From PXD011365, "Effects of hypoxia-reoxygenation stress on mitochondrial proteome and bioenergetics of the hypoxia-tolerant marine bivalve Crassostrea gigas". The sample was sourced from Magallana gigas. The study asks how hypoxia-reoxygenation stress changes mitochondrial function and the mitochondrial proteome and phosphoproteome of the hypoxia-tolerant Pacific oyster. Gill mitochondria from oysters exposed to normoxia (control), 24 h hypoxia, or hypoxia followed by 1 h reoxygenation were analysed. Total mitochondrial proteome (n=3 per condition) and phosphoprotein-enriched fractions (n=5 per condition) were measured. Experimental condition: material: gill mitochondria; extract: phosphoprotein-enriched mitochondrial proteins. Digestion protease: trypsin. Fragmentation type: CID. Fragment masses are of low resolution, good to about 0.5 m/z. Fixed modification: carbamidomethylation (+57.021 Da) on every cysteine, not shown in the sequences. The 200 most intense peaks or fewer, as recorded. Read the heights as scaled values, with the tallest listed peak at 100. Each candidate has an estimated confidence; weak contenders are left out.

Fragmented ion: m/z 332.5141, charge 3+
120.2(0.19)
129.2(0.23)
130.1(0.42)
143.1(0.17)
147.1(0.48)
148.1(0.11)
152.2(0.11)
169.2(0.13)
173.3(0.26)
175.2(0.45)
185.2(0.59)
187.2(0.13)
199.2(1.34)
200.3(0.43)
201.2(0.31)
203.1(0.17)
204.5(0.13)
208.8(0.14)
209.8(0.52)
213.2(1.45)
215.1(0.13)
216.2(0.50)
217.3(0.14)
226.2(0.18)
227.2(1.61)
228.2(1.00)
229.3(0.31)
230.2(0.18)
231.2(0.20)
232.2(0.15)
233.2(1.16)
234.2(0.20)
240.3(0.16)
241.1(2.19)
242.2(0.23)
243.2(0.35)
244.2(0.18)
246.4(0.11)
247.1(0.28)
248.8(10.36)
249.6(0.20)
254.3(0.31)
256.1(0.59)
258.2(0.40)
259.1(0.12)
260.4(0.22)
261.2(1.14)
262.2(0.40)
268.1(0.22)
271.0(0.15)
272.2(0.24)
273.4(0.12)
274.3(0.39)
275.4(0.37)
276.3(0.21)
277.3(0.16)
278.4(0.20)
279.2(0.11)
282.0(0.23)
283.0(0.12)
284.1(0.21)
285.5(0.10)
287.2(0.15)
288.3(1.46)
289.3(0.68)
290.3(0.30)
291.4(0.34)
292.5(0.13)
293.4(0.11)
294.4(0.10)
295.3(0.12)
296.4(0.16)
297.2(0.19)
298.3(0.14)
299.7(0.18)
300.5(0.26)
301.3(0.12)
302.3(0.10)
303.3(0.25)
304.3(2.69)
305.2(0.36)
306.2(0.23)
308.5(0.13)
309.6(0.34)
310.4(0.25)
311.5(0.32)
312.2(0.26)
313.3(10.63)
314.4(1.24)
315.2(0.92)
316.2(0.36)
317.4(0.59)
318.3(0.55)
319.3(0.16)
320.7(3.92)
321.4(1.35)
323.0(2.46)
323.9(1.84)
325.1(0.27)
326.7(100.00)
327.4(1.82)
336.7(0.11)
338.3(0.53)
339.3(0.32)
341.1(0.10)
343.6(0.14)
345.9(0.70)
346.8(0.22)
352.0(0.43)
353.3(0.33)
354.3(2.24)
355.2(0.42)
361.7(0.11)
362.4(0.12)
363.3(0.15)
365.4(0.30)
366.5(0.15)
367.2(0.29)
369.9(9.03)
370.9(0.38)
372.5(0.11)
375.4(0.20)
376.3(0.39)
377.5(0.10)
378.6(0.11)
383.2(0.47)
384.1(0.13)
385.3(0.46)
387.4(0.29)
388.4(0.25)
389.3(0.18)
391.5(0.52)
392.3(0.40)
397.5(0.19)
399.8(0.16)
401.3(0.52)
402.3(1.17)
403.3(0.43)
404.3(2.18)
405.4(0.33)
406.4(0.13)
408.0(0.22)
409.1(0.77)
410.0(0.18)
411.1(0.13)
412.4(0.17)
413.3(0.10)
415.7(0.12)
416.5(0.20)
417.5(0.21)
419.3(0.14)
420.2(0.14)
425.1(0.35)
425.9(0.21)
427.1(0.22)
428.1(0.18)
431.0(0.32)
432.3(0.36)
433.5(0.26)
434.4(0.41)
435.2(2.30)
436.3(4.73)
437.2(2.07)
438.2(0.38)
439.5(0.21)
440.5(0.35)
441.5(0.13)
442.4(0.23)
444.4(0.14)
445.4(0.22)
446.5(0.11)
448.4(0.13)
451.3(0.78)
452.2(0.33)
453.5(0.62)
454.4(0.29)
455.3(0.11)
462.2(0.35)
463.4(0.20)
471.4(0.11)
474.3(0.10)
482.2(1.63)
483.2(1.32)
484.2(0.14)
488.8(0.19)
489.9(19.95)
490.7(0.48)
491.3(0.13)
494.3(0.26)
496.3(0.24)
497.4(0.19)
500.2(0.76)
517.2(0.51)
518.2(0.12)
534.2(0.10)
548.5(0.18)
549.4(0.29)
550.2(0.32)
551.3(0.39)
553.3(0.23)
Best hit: QELEAHLR
Estimated confidence: 0.99
Lower-ranked matches: none in contention
Modified residues: none
Calculated mass: 994.5196 Da
Bonds covered: 3 of 7
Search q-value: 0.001
Precursor neutral mass: 994.520 Da
Annotated peaks: 326.7: parent-H2O^3 | 313.3: y5^2 | 248.8: y4^2 | 369.9: y6^2 | 304.3: y5-H2O^2 | 354.3: b3-NH3 | 355.2: b3-NH3 13C